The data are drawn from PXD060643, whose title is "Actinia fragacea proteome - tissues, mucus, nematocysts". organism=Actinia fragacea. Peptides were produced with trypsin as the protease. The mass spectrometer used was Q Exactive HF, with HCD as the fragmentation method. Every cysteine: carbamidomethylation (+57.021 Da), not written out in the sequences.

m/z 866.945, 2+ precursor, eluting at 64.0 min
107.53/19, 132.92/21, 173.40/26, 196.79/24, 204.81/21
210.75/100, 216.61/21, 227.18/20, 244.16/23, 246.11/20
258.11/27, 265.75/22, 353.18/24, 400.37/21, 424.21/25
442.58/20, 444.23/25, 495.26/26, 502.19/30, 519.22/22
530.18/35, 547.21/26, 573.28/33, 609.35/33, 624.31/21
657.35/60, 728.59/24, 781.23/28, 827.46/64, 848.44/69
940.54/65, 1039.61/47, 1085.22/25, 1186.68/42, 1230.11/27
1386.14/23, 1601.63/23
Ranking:
  GPDNYFVLGLPTGGTPK (confidence 90%)
Formula: C80H121N19O24; Explained intensity: 32%; Cleavages seen: 6 of 16; Protein match: Glucosamine-6-phosphate isomerase (LOC116307094, A0A6P8J7L0); Location: 30-46; Precursor neutral mass: 1731.875 Da; Cleavage: one end was not made by the enzyme
Fragment assignments: 940.54 is y10; 827.46 is y9; 657.35 is y7; 1039.61 is y11; 1186.68 is y12; 530.18 is b5-NH3; 547.21 is b5; 244.16 is y2; 519.22 is a5